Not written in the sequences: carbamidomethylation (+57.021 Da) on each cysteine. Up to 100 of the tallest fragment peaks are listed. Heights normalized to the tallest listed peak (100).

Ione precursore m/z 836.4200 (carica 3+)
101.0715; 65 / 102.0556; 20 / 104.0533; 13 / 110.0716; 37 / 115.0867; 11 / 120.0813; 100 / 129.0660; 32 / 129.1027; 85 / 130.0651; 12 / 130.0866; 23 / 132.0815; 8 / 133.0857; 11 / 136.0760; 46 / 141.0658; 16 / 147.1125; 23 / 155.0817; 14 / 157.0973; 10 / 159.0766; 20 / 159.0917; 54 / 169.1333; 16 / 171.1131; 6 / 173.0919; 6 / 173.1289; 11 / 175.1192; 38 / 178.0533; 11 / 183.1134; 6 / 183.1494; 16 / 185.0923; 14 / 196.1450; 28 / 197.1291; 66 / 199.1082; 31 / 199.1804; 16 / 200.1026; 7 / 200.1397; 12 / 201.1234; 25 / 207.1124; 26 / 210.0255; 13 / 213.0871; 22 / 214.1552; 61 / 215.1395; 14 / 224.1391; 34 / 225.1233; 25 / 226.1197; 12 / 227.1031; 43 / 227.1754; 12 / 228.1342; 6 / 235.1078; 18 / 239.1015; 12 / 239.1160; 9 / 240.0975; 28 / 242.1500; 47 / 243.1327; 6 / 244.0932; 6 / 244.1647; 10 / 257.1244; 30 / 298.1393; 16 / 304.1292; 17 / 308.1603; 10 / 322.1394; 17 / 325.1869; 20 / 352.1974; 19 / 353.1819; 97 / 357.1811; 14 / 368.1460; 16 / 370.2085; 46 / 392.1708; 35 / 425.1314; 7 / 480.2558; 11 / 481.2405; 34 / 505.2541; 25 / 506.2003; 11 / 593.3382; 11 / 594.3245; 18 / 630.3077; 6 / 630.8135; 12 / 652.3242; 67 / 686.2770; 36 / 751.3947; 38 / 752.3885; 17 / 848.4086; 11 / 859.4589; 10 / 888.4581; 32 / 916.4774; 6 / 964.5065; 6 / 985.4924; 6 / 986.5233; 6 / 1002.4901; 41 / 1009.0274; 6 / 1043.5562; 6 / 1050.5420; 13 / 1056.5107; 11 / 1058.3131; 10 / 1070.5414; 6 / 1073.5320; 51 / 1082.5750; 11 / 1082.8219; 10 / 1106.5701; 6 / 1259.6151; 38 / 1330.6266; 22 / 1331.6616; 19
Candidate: QLQQLISFSMAWANHVFLGCR isolated at M+1 (0.90)
Monoisotopic mass: 2505.2409 Da
Share of listed intensity explained: 56%
Cleavages seen: 12 of 20
Protein: CDKN2A-interacting protein (CDKN2AIP, Q9NXV6)
Protein positions: 71-91
Order not shown by the fragments: Q1-L2, Q4-S7, F8-A11, G19-C20
Peak assignments: 101.07 (a(1)) | 104.05 (imm(M)) | 110.07 (imm(H)) | 120.08 (imm(F)) | 159.09 (imm(W)) | 171.11 (int(LG)) | 173.13 (int(IS-CO)) | 175.12 (y(1)) | 183.11 (int(IS-H2O)) | 199.18 (int(LI-CO)) | 201.12 (int(IS)) | 207.11 (int(SF-CO)) | 214.16 (a(2)) | 224.14 (b(2)-H2O) | 225.12 (b(2)-NH3) | 227.18 (int(LI)) | 235.11 (int(SF)) | 242.15 (b(2)) | 257.12 (int(QQ)) | 304.13 (int(SFS-H2O)) | 322.14 (int(SFS)) | 352.20 (b(3)-H2O) | 353.18 (b(3)-NH3) | 370.21 (b(3)) | 392.17 (y(3)) | 480.26 (b(4)-H2O) | 481.24 (b(4)-NH3) | 505.25 (y(4)) | 593.34 (b(5)-H2O) | 594.32 (b(5)-NH3) | 630.31 (y(10)²⁺) | 630.81 (y(10)²⁺ isotope) | 652.32 (y(5)) | 751.39 (y(6)) | 848.41 (y(14)²⁺) | 888.46 (y(7)) | 1002.49 (y(8)) | 1056.51 (y(9)-NH3) | 1073.53 (y(9)) | 1259.62 (y(10))

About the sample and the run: The sample comes from Homo sapiens. Recorded for this sample: material: peripheral blood mononuclear cells; treatment: inflammatory stimulation plus dexamethasone; extract: nuclear proteins; method: Q Exactive LC-MS/MS. Protease used: trypsin. The method of fragmentation was HCD.